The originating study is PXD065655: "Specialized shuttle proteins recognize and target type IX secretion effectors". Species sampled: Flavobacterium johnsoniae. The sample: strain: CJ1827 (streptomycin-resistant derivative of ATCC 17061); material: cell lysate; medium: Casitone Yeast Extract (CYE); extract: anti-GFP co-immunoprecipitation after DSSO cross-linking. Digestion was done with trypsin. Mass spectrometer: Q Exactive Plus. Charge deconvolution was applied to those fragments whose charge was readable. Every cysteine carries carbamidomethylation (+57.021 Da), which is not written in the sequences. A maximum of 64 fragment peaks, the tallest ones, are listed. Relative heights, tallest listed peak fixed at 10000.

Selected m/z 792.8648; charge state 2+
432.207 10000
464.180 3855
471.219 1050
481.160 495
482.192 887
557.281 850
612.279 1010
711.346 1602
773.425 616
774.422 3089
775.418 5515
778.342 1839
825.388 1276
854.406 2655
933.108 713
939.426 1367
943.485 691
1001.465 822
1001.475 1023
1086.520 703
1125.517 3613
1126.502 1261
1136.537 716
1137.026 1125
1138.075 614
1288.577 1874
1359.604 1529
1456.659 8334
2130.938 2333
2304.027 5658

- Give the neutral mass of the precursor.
  First m/z − 1.00728, then × 2: 1583.715 Da.

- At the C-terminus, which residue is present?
  It is arginine (R).

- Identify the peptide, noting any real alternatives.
  1. GAPAYWNNPYFER, probability 0.99

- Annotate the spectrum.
  711.346: y5, 825.388: y6, 939.426: y7, 1125.517: y8, 1288.577: y9, 1359.604: y10, 1456.659: y11

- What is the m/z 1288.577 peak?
  Peak at m/z 1288.577, assigned y9: the last 9 residues (YWNNPYFER), charge 1+.

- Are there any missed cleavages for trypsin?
  None were missed.